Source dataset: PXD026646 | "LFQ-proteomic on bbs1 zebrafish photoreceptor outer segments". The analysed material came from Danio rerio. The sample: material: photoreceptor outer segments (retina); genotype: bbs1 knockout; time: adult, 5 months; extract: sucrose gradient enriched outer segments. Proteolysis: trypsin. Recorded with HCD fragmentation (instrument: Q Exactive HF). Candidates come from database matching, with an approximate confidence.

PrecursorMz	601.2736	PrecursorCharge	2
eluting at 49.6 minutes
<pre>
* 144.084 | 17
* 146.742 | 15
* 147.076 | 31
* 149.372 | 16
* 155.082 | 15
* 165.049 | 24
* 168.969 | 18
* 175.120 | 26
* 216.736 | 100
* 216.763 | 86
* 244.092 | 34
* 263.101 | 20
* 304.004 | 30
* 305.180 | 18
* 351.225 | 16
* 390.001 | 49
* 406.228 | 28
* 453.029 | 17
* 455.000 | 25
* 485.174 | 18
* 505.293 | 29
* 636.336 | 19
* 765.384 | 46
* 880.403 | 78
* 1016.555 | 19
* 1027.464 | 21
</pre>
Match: SSFDEMVTGTK, near certain, 99%
Modifications: none
Molecular formula: C50H80N12O20S
Error: -0.5 ppm
Intensity explained: 33%
Cleavages seen: 7 of 10
Protein: 2-oxoglutarate dehydrogenase-like, mitochondrial (ogdhl, E7FGK9)
Protein positions: 855-865
Observed mass: 1200.533 Da
Residues the ladder does not order: G9-K11
Peaks accounted for:
147.076	a2
305.180	y3
406.228	y4
505.293	y5
636.336	y6
765.384	y7
880.403	y8
1027.464	y9